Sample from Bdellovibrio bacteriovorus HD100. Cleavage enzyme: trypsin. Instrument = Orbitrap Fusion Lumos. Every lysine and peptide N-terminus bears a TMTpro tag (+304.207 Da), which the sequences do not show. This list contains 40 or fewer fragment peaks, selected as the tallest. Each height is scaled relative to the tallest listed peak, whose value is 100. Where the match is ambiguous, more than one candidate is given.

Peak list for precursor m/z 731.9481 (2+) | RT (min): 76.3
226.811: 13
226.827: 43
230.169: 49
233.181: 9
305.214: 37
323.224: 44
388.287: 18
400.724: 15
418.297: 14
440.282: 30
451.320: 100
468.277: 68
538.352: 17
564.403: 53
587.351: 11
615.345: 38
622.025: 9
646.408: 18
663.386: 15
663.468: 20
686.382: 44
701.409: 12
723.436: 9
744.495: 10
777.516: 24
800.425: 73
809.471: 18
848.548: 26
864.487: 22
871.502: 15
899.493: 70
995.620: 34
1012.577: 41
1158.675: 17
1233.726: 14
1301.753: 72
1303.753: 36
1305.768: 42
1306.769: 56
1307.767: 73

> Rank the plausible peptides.
YFANVLK
Match probability: 0.99

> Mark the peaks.
intact tag at 305.214, a1 at 440.282, y1 at 451.320, b1 at 468.277, y2 at 564.403, a2 at 587.351, b2 at 615.345, y3 at 663.468, b3 at 686.382, precursor-NH3(2+) at 723.436, y4 at 777.516, b4 at 800.425, y5 at 848.548, a5 at 871.502, b5 at 899.493, y6 at 995.620, b6 at 1012.577

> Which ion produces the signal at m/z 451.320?
For m/z 451.320, the assignment is y1: the last residue (K), charge 1+.

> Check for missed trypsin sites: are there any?
It has none.